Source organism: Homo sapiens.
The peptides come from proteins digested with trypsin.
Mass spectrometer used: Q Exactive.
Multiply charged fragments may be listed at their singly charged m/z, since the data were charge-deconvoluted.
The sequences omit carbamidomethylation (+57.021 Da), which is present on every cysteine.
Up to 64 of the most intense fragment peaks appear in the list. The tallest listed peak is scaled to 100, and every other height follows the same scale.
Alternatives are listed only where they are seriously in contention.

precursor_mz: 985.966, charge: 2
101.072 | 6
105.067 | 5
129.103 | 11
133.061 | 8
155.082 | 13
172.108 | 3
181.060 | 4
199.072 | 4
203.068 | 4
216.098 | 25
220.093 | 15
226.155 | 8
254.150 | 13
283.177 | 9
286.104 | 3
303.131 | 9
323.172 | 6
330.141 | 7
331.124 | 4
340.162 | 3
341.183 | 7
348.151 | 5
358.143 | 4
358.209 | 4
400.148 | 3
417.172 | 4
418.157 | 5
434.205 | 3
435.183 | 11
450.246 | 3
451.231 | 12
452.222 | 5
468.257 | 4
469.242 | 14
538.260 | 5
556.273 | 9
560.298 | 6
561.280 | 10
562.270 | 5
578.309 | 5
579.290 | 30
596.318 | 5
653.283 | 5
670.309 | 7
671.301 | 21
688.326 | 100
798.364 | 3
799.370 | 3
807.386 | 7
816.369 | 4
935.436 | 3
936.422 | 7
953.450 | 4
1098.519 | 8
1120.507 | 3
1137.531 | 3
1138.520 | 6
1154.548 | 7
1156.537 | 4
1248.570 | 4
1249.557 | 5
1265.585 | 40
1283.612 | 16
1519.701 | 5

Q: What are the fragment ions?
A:
* 688.326 = y7+
* 1265.585 = b12-H2O+
* 579.290 = b6-NH3+
* 216.098 = int(SQ)
* 671.301 = y7-NH3+
* 1283.612 = b12+
* 220.093 = y2+
* 469.242 = int(PGVSQ)
* 254.150 = int(PGV)
* 155.082 = int(GP)
* 451.231 = b5-NH3+
* 435.183 = y4+
* 283.177 = int(PGK)
* 556.273 = int(PGVSQS)
* 303.131 = int(SQS)
* 133.061 = y1+
* 341.183 = int(PGVS)
* 330.141 = y3-H2O+
* 807.386 = b8-NH3+
* 670.309 = y7-H2O+
* 936.422 = b9-NH3+
* 101.072 = a1+
* 1138.520 = b11-NH3+
* 418.157 = y4-NH3+
* 348.151 = y3+
* 596.318 = b6+
* 578.309 = b6-H2O+
* 203.068 = y2-NH3+
* 417.172 = y4-H2O+
* 358.143 = int(PME)
* 331.124 = y3-NH3+
* 953.450 = b9+
* 468.257 = b5+
* 935.436 = b9-H2O+
* 450.246 = b5-H2O+
* 1137.531 = b11-H2O+
* 340.162 = b4+

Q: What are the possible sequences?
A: QGPGKQPMETTQPGVSQSN
Confidence: 0.99

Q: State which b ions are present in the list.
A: b4, b5, b6, b9 and b12.

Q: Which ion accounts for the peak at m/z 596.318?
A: At m/z 596.318: b6+, corresponding to the first 6 residues (QGPGKQ), charge 1+.

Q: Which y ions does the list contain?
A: y1, y2, y3, y4 and y7.

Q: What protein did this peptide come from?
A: Testis-specific Y-encoded-like protein 5 (TSPYL5, Q86VY4), residues 399 to 417.